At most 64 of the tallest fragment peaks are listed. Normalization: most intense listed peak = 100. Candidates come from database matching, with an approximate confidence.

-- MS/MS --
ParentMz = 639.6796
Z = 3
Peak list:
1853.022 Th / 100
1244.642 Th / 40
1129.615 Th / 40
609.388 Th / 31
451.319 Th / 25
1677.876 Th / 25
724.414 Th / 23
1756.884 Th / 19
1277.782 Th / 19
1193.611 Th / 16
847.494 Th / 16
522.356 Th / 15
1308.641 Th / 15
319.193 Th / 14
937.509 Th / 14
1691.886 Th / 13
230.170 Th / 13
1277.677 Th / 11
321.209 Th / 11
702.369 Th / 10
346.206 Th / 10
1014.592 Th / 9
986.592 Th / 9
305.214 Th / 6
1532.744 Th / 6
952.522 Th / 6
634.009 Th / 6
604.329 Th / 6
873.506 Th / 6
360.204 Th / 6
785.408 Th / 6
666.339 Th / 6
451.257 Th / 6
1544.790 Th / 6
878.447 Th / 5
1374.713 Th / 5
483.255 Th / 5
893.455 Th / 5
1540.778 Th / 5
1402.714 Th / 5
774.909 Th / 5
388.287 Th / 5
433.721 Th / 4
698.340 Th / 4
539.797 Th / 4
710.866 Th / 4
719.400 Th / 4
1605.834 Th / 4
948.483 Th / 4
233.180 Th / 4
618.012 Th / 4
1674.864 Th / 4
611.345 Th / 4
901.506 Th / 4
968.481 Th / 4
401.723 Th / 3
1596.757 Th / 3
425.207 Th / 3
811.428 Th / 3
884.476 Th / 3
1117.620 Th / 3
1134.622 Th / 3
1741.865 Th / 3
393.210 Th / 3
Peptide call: [TMTpro]-REEM[Oxidation]VLDDSAK[TMTpro]
Reliability: near certain, 99%
Theoretical neutral mass: 1916.0170 Da; Matched intensity: 41%; Protein: Sarcoplasmic/endoplasmic reticulum calcium ATPase 1 (Atp2a1, Q8R429); Order taken from the database: R1-E3
Labelled peaks: b8-CH4SO+ (1244.64), b7-CH4SO+ (1129.62), y3+ (609.39), y1+ (451.32), y4+ (724.41), b7+ (1193.61), y2+ (522.36), b8+ (1308.64), b3-NH3+ (702.37), b6-CH4SO+ (1014.59), cleaved tag (305.21), y6+ (952.52), b3++ (360.20), b5++ (483.26), b10-CH4SO+ (1402.71), b4++ (433.72), b9++ (698.34), b6++ (539.80), b3+ (719.40), b5-NH3+ (948.48), b5-CH4SO+ (901.51), b4-NH3++ (425.21), y8-CH4SO+ (1134.62)

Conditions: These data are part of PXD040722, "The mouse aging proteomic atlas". The sample was obtained from Mus musculus. Sample conditions: strain: C57BL/6J; genotype: wild type; mixed in run: ages 6, 15, 24 and 30 months. Proteolysis was carried out with trypsin. The mass spectrometer was Orbitrap Fusion Lumos.